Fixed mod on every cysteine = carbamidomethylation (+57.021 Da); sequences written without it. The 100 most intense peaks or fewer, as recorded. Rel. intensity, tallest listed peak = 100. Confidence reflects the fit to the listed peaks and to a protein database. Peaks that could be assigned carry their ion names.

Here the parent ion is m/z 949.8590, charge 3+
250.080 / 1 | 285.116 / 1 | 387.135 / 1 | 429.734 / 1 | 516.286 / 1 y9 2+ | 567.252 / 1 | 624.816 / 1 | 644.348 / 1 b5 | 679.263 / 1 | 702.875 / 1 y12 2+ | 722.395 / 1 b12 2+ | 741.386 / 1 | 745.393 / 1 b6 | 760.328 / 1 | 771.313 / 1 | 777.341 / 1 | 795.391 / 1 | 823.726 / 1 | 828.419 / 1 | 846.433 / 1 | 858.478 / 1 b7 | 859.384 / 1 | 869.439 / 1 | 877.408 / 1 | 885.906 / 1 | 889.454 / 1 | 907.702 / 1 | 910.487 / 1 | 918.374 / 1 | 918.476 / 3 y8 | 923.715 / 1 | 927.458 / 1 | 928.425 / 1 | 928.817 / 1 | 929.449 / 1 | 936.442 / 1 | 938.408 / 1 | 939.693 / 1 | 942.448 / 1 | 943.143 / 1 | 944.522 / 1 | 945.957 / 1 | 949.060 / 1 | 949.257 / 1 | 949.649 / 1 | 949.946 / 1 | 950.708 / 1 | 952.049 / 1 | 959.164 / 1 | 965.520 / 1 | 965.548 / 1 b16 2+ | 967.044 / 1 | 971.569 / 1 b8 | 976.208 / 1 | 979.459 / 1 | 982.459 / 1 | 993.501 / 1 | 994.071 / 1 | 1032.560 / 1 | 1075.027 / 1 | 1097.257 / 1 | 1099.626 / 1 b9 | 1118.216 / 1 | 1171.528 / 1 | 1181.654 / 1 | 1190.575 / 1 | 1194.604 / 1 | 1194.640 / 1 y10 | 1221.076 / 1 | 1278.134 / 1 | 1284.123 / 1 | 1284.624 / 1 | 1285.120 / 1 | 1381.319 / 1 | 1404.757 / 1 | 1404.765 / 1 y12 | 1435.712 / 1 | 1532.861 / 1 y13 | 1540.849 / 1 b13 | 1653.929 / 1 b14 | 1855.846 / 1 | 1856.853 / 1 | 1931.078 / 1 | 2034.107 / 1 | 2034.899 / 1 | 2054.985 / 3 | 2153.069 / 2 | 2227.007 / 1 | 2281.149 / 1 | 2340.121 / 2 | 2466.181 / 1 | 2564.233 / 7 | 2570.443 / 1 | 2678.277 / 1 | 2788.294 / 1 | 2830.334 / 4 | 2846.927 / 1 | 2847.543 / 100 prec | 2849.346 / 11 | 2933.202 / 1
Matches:
- RYNPLTLIQTDKPIYIPGQTVNFR: 60%

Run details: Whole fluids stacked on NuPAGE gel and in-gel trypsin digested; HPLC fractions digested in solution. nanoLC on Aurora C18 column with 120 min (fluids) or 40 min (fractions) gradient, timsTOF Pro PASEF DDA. The digestion used trypsin. The peptides were measured on timsTOF Pro.